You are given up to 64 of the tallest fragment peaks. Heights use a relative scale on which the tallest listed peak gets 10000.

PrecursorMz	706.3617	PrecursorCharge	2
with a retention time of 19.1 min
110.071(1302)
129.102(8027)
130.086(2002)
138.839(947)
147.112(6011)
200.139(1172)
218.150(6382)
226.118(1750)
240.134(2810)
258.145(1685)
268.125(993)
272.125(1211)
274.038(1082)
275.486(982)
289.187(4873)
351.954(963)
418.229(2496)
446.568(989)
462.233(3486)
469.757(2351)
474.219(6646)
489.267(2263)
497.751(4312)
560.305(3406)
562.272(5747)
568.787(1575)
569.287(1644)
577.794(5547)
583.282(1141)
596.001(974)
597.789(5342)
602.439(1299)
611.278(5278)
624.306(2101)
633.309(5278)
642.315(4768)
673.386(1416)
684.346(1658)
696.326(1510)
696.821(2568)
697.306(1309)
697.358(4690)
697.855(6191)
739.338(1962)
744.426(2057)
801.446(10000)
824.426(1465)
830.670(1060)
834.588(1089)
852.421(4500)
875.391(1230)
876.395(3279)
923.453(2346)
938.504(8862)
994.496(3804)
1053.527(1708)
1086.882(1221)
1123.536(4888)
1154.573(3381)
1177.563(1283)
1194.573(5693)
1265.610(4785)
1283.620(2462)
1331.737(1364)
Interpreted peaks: {"y1 +K": 147.11, "y2 +A": 218.15, "y3 +A": 289.19, "y4 +E": 418.23, "y5 +A": 489.27, "y6 +A": 560.31, "y7 +I": 673.39, "y8 +A": 744.43, "y9 +G": 801.45, "y10 +H": 938.50, "y10++": 469.76, "y11 +D": 1053.53, "y12 +T": 1154.57, "y12++": 577.79, "y13 +E": 1283.62, "y13++": 642.32, "b2 +KE": 258.15, "b4 +TD": 474.22, "b5 +H": 611.28, "b7 +GA": 739.34, "b8 +I": 852.42, "b9 +A": 923.45, "b9++": 462.23, "b10 +A": 994.50, "b10++": 497.75, "b11 +E": 1123.54, "b11++": 562.27, "b12 +A": 1194.57, "b12++": 597.79, "b13 +A": 1265.61, "b13++": 633.31, "y1-H2O": 129.10, "y1-NH3": 130.09, "y2-H2O": 200.14, "y12-H2O++": 568.79, "b2-H2O": 240.13, "b13-H2O++": 624.31, "a5": 583.28, "a8": 824.43, "parent-H2O++": 697.36, "parent-NH3++": 697.86, "internal AAE": 272.13, "imm(H)": 110.07, "y12-H2O++ 13C": 569.29}
ID: KETDHGAIAAEAAK [near certain, 99%]
PTMs: none | Monoisotopic mass: 1410.7103 Da | Explained intensity: 86% | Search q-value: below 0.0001

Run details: The material is from Prevotella intermedia ATCC 25611 = DSM 20706. Conditions of this sample: strain: ATCC 25611. The digest was prepared with trypsin. The instrument was Orbitrap Fusion Lumos.